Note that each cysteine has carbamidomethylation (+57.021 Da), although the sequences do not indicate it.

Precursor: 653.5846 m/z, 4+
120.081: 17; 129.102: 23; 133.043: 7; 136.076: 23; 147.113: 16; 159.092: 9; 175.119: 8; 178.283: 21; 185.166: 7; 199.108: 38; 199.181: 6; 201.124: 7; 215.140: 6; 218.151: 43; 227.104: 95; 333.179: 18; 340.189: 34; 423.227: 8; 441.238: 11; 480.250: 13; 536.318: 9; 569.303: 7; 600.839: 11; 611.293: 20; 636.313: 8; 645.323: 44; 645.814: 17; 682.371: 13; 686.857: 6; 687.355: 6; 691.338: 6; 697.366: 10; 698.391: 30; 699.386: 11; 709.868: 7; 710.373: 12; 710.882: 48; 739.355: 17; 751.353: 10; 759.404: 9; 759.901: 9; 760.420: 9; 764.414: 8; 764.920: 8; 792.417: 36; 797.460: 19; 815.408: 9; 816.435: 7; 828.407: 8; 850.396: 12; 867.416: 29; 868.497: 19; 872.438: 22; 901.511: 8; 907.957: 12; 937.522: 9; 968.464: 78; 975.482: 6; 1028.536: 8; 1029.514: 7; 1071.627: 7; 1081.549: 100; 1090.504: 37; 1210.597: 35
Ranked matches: {"IRADIEVACYGYEGIDAVKEALR": "highly likely, 90%"}
Modified residues: only the fixed ones
Elemental formula: C114H183N31O37S
Calculated monoisotopic mass: 2610.3112 Da
Share of listed intensity explained: 25%
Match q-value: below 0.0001
Source protein: Eukaryotic translation initiation factor 2 subunit 1 (Eif2s1, Q6ZWX6)
Protein positions: 191-213
Neutral mass: 2610.309 Da
Stretches of unproven order: I1-E6, G14-L22
Identified fragments: immonium C(cam) at 133.04 | immonium Y at 136.08 | y1 at 175.12 | y10^2 at 536.32 | y11^2 at 600.84 | y12^2 at 682.37 | b6 at 698.39 | y13^2 at 710.88 | y14^2 at 792.42 | b7 at 797.46 | b8 at 868.50 | y15^2 at 872.44 | y16^2 at 907.96 | b9 at 1028.54 | y10 at 1071.63 | b22-NH3^2 at 1210.60

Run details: Organism of origin: Mus musculus. The sample: material: chromatoid body from testis; genotype: control (Smg6 floxed, Ngn3-Cre negative); extract: DDX4 immunoprecipitation (chromatoid body isolation). enzyme=trypsin. Instrument = LTQ Orbitrap Elite; fragmentation = HCD.